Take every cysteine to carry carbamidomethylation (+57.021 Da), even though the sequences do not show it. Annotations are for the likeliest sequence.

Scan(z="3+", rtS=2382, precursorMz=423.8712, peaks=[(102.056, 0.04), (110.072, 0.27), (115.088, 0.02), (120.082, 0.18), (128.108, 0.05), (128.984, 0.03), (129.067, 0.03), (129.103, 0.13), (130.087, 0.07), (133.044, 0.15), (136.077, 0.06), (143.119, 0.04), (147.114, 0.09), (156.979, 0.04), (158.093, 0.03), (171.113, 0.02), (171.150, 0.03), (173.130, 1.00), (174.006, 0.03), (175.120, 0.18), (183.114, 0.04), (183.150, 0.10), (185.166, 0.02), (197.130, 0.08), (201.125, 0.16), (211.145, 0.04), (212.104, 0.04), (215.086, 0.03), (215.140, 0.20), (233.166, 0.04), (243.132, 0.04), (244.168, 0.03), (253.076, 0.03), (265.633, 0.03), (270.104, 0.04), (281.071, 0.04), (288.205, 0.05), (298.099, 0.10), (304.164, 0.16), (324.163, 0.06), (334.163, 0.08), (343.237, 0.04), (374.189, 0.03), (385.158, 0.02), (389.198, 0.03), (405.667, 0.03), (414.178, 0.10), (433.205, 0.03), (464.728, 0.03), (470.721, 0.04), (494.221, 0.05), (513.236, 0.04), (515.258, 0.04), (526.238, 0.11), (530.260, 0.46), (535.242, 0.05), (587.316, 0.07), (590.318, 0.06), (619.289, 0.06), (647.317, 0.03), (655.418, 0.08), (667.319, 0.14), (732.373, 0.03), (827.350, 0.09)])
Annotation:
102.056 → imm. E
110.072 → imm. H
133.044 → imm. C(cam)
158.093 → y1-NH3
173.130 → a2
175.120 → y1
183.114 → b2-H2O
201.125 → b2
265.633 → y4^2
270.104 → CH-CO internal
298.099 → CH internal
304.164 → y2
334.163 → y5^2
405.667 → y6-NH3^2
414.178 → y6^2
433.205 → y3
470.721 → y7^2
513.236 → y4-NH3
526.238 → y8-H2O^2
530.260 → y4
535.242 → y8^2
667.319 → y5
827.350 → y6
Possible sequences: {"SLEICHPQ(+0.98)ER": 0.99}
PTMs: deamidation on Q8
Molecular formula: C52H84N16O19S
Theoretical neutral mass: 1268.5819 Da
Precursor mass error: +7.7 ppm
Matched intensity: 61%
Bond coverage: 8 of 9
From protein: Acyl-coenzyme A thioesterase 9, mitochondrial (ACOT9, Q9Y305)
Order taken from the database: S1-L2

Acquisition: Derived from Homo sapiens. Sample conditions: method: Q Exactive, LC-MS/MS. Protease for the digest: trypsin. Fragmentation = HCD.